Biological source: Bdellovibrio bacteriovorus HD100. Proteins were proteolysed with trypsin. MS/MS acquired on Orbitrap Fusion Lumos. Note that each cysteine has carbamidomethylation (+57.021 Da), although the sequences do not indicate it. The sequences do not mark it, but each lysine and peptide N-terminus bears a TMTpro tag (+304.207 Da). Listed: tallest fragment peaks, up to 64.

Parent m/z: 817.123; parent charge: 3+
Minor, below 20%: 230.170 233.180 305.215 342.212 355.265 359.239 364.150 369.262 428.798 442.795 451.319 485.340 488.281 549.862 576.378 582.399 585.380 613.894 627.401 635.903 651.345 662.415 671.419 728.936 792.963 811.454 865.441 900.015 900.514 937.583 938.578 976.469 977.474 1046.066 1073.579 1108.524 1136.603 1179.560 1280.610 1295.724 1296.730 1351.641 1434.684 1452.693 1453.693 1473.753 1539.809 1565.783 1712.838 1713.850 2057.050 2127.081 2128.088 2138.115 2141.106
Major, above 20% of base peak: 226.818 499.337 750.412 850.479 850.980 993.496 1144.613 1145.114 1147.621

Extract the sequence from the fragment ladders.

Converting the precursor at m/z 817.123 (3+) to neutral mass gives 2448.347 Da.

y ions read from the C-terminal end; the starting point is water plus a proton (19.018):
y? 359.239: +340.221 = a stretch that the mass alone does not identify
y? 488.281: +129.042 = E
y? 651.345: +163.064 = Y
y? 750.412: +99.067 = V
y? 865.441: +115.029 = D
y? 993.496: +128.055 = Q
y? 1108.524: +115.028 = D
y? 1179.560: +71.036 = A
y? 1280.610: +101.050 = T
y? 1351.641: +71.031 = A
y? 1452.693: +101.052 = T
y? 1565.783: +113.090 = L/I
y? 1712.838: +147.055 = F
How far from the last y ion to MH+? 736.52 = K(+304.21) with the terminal +304.21

Putting the steps together: KFLTATADQDVYE(340.221 Da). This is not a full sequence. Read L as L or I.

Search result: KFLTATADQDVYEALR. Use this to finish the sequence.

340.221 = ALR (calculated 340.222)
Calculated mass 2448.351 Da; observed 2448.347 Da.

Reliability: confident
Assignments: [(305.215, "cleaved tag"), (342.212, "y3-NH3"), (359.239, "y3"), (364.150, "int(YEA)"), (369.262, "b1++"), (442.795, "b2++"), (488.281, "y4"), (499.337, "b3++"), (549.862, "b4++"), (576.378, "b5-H2O++"), (585.380, "b5++"), (635.903, "b6++"), (651.345, "y5"), (662.415, "b7-H2O++"), (671.419, "b7++"), (728.936, "b8++"), (750.412, "y6"), (792.963, "b9++"), (811.454, "p-NH3+++"), (850.479, "b10++"), (850.980, "b10++ M+1"), (865.441, "y7"), (900.015, "b11++"), (976.469, "y8-NH3"), (977.474, "y8-NH3 M+1"), (993.496, "y8"), (1046.066, "b13++"), (1108.524, "y9"), (1179.560, "y10"), (1280.610, "y11"), (1351.641, "y12"), (1434.684, "y13-H2O"), (1452.693, "y13"), (1453.693, "y13 M+1"), (1565.783, "y14"), (1712.838, "y15"), (1713.850, "y15 M+1")]